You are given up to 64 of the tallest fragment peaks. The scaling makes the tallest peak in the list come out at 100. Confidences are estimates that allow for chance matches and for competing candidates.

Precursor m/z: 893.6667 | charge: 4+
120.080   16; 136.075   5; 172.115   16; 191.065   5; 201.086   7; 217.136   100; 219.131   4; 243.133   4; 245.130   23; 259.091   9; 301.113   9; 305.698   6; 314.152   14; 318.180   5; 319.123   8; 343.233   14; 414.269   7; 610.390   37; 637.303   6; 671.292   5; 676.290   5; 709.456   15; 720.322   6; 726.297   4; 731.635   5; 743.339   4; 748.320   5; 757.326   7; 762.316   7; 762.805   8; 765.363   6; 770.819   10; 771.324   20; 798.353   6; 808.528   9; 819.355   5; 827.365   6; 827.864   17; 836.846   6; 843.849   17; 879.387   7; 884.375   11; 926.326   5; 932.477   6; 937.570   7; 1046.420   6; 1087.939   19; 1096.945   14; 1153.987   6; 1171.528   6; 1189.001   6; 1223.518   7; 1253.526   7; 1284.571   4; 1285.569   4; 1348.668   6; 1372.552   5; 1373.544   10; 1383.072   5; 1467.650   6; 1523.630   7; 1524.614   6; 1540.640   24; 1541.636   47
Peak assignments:
343.233,y3
414.269,y4
610.390,y6
305.698,y6++
709.456,y7
808.528,y8
937.570,y9
259.091,b2
1046.420,b16++
1096.945,b17++
731.635,b17+++
1189.001,b19++
1253.526,b20++
843.849,b13-H2O++
1087.939,b17-H2O++
136.075,immonium Y
Call: EEYIHEEEEHLHEEEETIAEEEVVPVAPVK (very likely, 90%)
Molecular formula: C156H235N37O59 | Calculated mass: 3570.6526 Da | Bonds covered: 11 of 29 | Source protein: Titin (Ttn, A2ASS6) | Taxon: Mus musculus | Measured neutral mass: 3570.638 Da

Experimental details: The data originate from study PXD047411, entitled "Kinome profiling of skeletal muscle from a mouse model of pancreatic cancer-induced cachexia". The sample material stems from Mus musculus. Experimental condition: strain: C57BL/6J; material: quadriceps muscle; extract: multiplexed kinase inhibitor bead enrichment. The protein sample was treated with trypsin for digestion. The instrument was Q Exactive HF, and the fragmentation method was HCD.